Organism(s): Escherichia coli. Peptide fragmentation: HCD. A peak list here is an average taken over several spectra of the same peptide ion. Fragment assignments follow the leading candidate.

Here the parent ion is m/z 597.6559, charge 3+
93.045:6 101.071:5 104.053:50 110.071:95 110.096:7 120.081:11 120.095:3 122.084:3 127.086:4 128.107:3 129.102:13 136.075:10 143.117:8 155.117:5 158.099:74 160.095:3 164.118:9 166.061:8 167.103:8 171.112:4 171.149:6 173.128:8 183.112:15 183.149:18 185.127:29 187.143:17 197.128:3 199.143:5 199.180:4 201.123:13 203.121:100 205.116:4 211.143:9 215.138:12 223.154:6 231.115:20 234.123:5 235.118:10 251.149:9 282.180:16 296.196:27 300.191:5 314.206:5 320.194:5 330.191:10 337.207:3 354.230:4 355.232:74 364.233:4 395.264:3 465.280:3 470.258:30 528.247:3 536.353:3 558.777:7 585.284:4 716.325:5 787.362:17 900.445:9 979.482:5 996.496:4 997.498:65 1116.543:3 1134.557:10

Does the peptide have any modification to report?
Yes, list a heavy SILAC label on R16.

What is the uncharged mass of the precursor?
1789.946 Da, which is the difference m/z − 1.00728 multiplied by 3.

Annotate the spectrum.
y1 = 185.127, y3 = 355.232, y4 = 470.258, y5 = 585.284, y6 = 716.325, y7 = 787.362, y8 = 900.445, y9 = 997.498, y10 = 1134.557, b2 = 231.115, y9-H2O = 979.482, y10-H2O = 1116.543, y10-H2O++ = 558.777, a2 = 203.121, int(GL-CO) = 143.117, int(GL) = 171.112, int(VV-CO) = 171.149, int(VT-CO) = 173.128, int(VT-H2O) = 183.112, int(PI-CO) = 183.149, int(TL-CO) = 187.143, int(TL-H2O) = 197.128, int(VV) = 199.143, int(VT) = 201.123, int(PI) = 211.143, int(TL) = 215.138, int(IH-CO) = 223.154, int(HP) = 235.118, int(IH) = 251.149, int(PIA) = 282.180, int(VTL-H2O) = 296.196, int(VVT) = 300.191, int(VTL) = 314.206, int(LIH) = 364.233, int(TLIH) = 465.280, int(PIAMD) = 528.247, immonium M = 104.053, immonium H = 110.071

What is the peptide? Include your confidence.
MVVTLIHPIAMDDGLR[Label:13C(6)15N(4)]
Estimated probability: 99%
Other contenders: none close

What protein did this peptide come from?
Elongation factor Tu 2 (tufB, P0CE48), residues 359 to 374 (other genes whose proteins hold it: 1).

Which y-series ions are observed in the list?
y1, y3, y4, y5, y6, y7, y8, y9 and y10.

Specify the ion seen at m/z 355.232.
Identity of m/z 355.232: y3 - the last 3 residues (GLR), charge 1+.

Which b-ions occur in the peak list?
b2.